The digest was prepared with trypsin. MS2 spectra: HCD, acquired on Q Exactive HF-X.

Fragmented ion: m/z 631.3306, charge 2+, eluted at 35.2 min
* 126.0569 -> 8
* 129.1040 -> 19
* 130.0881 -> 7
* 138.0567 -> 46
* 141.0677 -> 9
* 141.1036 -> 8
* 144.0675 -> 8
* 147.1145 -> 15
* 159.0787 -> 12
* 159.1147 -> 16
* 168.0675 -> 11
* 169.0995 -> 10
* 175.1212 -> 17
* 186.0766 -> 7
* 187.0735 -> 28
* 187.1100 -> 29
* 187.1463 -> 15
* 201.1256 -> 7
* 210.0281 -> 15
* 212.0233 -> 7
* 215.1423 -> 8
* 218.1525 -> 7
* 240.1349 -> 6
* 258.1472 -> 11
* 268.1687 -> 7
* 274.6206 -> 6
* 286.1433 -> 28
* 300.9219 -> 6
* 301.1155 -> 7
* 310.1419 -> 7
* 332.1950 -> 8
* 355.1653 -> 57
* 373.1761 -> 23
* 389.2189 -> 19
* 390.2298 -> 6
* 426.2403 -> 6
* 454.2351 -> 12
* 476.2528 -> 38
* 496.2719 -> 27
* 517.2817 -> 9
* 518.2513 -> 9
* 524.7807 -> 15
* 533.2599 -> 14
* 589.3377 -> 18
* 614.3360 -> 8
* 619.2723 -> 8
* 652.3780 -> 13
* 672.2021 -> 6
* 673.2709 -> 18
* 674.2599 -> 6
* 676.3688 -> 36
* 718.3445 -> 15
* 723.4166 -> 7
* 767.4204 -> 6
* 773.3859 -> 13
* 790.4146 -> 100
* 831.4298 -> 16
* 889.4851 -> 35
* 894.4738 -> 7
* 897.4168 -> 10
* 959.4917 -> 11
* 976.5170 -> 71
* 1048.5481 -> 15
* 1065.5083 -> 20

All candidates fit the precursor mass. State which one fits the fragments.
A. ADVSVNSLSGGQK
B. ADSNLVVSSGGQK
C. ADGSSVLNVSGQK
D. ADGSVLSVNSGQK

A, which is ADVSVNSLSGGQK. Count of matched b and y ions: 12 for A, 5 for B, 3 for C and 4 for D.

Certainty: 0.99
Marked peaks:
- 790.4146: y8
- 976.5170: y10
- 355.1653: b4-H2O
- 476.2528: y5
- 676.3688: y7
- 889.4851: y9
- 187.1100: internal-VS
- 286.1433: b3
- 187.0735: b2
- 373.1761: b4
- 129.1040: y1-H2O
- 389.2189: y4
- 589.3377: y6
- 159.1147: internal-VS-CO
- 147.1145: y1
- 773.3859: y8-NH3
- 454.2351: b5-H2O
- 159.0787: a2
- 258.1472: a3
- 959.4917: y10-NH3
- 169.0995: internal-VS-H2O
- 332.1950: y3
- 201.1256: internal-SL
- 130.0881: y1-NH3